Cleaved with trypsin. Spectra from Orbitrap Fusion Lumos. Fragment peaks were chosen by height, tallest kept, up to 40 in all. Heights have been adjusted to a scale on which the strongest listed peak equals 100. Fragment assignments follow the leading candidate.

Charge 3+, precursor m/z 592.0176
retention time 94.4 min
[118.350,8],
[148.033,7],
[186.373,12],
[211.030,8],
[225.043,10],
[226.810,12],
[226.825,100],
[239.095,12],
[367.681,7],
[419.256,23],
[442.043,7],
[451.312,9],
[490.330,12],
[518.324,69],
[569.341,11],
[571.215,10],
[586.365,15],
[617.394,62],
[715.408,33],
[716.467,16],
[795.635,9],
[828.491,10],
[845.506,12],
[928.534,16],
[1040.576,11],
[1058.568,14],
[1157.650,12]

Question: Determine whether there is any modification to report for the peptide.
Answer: Yes, it carries a TMTpro tag on the N-terminus.

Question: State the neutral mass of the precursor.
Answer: The neutral mass is 1773.031 Da, from (m/z − 1.00728) × 3.

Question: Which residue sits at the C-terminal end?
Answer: Arginine (R)

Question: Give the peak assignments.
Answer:
b1	419.256
a2	490.330
b2	518.324
y5-NH3	569.341
y5	586.365
b3	617.394
y6	715.408
b4	716.467
y7	828.491
b5	845.506
b6-H2O	928.534
y9-H2O	1040.576
y10	1157.650

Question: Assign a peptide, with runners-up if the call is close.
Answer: (+304.21)-NVVVETLEQLGIR
Conf.: 99%
Could also be: none

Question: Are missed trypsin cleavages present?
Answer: Count: 0.

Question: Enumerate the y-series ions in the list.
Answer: y5, y6, y7 and y10.